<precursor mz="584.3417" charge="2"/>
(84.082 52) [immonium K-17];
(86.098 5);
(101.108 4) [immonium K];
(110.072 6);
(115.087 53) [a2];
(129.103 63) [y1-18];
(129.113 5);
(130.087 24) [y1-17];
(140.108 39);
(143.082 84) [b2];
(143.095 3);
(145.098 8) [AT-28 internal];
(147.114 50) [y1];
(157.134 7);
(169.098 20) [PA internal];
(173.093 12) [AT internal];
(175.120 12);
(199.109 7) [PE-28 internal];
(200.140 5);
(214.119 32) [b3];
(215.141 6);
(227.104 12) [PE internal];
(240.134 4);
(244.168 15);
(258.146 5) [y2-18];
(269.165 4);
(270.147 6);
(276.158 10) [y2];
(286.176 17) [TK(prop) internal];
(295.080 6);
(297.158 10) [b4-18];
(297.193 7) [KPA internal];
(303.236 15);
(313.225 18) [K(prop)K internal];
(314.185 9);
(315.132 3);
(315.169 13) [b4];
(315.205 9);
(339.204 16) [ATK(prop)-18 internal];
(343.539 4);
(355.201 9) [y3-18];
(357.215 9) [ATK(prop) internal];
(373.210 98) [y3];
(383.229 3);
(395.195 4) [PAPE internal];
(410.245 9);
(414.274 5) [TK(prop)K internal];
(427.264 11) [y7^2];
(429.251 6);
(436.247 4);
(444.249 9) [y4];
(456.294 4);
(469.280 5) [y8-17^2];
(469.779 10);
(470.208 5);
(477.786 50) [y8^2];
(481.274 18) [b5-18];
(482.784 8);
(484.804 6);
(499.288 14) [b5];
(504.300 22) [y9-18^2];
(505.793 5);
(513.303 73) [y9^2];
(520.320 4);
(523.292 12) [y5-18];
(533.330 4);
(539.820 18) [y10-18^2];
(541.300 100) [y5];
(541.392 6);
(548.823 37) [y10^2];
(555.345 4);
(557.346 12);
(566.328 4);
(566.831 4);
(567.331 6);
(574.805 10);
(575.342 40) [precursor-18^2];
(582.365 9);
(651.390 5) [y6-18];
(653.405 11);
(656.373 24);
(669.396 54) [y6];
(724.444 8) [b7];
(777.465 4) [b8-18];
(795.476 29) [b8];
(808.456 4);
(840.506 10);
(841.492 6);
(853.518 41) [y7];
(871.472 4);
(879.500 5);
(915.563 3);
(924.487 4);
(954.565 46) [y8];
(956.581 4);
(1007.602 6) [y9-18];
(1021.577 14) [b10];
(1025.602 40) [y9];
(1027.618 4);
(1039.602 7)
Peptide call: AAATK(prop)KPAPEK
Estimated probability: 0.90
Close rivals: none close
Modified residues: propionylation on K5; Precursor mass error: +2.5 ppm; Intensity explained: 78%; Source protein: Large ribosomal subunit protein uL4 (RPL4, P36578); Position in protein: 401-411; Species: Homo sapiens; Neutral mass: 1166.669 Da

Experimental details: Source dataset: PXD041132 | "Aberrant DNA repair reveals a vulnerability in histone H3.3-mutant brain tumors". Sampled organism(s): Homo sapiens. Conditions of this sample: strain: U2OS; material: cells (histone gel bands from total extract). Peptides were produced with trypsin as the protease. The instrument in this experiment was Q Exactive HF; ions were fragmented by HCD.